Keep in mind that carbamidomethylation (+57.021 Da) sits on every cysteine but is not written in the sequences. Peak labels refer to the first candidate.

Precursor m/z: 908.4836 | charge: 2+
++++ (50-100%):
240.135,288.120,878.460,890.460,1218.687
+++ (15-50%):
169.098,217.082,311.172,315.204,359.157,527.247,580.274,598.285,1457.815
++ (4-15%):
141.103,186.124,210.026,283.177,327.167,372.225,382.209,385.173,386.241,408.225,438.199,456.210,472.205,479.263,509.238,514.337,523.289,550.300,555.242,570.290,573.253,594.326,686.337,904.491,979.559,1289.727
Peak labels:
mz,ion
315.204,y3
386.241,y4
514.337,y5
979.559,y10
1218.687,y13
1289.727,y14
1457.815,y16
217.082,b2
288.120,b3
359.157,b4
456.210,b5
527.247,b6
598.285,b7
438.199,b5-H2O
509.238,b6-H2O
580.274,b7-H2O
570.290,a7
141.103,int(AP-CO)
169.098,int(AP)
240.135,int(AAP)
311.172,int(AAPA)
408.225,int(PAAPA)
479.263,int(PAAPAA)
523.289,int(PPAEK)
594.326,int(PPAEKA)
Candidate peptides:
1. SEAAPAAPAAAPPAEKAPAK: 99%
Mods: none | Elemental formula: C80H130N22O26 | Matched intensity: 66% | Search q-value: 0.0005 | Protein's organism: Mus musculus

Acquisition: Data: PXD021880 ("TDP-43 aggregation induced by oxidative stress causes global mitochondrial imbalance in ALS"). Source species: Mus musculus. Digested with trypsin. The peptides were measured on Q Exactive HF. Where isotope peaks gave a fragment's charge, it was converted to its singly charged m/z.